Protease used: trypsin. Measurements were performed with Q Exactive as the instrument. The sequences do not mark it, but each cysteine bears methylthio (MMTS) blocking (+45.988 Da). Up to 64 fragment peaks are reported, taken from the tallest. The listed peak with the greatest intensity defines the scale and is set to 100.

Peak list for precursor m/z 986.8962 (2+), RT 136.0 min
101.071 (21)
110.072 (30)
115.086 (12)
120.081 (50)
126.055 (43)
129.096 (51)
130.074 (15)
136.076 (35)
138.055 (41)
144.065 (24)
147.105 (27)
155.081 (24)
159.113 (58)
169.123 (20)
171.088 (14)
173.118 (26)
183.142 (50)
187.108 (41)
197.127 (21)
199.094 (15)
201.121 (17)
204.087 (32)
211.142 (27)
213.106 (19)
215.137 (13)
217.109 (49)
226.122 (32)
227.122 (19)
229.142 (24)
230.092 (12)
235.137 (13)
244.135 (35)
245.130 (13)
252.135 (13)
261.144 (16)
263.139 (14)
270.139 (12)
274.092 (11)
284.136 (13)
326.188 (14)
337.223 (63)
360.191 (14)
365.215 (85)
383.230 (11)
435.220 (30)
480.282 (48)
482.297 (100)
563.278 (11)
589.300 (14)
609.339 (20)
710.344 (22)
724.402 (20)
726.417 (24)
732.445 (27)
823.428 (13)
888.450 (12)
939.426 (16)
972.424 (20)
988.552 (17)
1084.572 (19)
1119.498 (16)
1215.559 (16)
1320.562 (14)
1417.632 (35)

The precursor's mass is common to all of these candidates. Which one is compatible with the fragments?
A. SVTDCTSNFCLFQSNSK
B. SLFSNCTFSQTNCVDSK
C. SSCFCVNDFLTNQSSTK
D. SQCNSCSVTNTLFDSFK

Answer: A

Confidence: 99%
Fragment assignments: 159.113: a2 | 120.081: imm. F | 187.108: b2 | 435.220: y4 | 710.344: y6 | 101.071: imm. Q | 972.424: y8 | 1119.498: y9 | 1320.562: y11 | 823.428: y7 | 563.278: y5